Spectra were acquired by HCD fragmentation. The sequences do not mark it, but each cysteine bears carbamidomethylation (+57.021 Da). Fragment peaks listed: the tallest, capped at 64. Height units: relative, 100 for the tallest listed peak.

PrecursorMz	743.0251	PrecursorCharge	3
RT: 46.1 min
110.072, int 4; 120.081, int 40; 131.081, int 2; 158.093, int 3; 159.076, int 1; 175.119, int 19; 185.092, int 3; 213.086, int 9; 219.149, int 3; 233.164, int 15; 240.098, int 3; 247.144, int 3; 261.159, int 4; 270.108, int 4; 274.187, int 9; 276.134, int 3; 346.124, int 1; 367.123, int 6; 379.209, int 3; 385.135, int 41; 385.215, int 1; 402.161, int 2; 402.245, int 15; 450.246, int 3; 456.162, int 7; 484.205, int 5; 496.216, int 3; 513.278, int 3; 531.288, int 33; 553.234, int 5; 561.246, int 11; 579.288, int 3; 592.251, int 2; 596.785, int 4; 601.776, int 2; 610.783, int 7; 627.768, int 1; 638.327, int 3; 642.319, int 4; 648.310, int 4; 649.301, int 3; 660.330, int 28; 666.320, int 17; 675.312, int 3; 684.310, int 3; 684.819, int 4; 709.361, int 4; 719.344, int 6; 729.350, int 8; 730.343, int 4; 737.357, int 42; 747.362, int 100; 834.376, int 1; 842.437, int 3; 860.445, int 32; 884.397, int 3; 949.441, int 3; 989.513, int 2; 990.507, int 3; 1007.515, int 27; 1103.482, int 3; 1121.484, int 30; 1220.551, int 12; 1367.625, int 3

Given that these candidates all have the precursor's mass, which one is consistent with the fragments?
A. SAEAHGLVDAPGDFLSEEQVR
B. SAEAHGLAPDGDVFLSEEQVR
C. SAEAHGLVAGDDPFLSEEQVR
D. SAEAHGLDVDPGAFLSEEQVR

B = SAEAHGLAPDGDVFLSEEQVR. The matched b and y ions number 16 for A, 20 for B, 16 for C and 16 for D.

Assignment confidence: 0.99
Peak annotations: 110.072: immonium H | 120.081: immonium F | 131.081: a2 | 158.093: y1-NH3 | 159.076: b2 | 175.119: y1 | 185.092: int(PD-CO) | 213.086: int(PD) | 219.149: int(VF-CO) | 233.164: int(FL-CO) | 247.144: int(VF) | 261.159: int(FL) | 270.108: b3-H2O | 274.187: y2 | 346.124: int(SEE) | 379.209: int(AHGL) | 385.135: int(PDGD) | 385.215: y3-NH3 | 402.245: y3 | 484.205: int(PDGDV) | 496.216: b5 | 513.278: y4-H2O | 531.288: y4 | 553.234: b6 | 561.246: b12²⁺ | 601.776: b13-H2O²⁺ | 610.783: b13²⁺ | 638.327: a7 | 642.319: y5-H2O | 648.310: b7-H2O | 660.330: y5 | 666.320: b7 | 675.312: b14-H2O²⁺ | 684.310: b14²⁺ | 709.361: a8 | 719.344: b8-H2O | 729.350: y6-H2O | 737.357: b8 | 747.362: y6 | 842.437: y7-H2O | 860.445: y7 | 949.441: b10 | 989.513: y8-H2O | 1007.515: y8 | 1103.482: b12-H2O | 1121.484: b12 | 1220.551: b13 | 1367.625: b14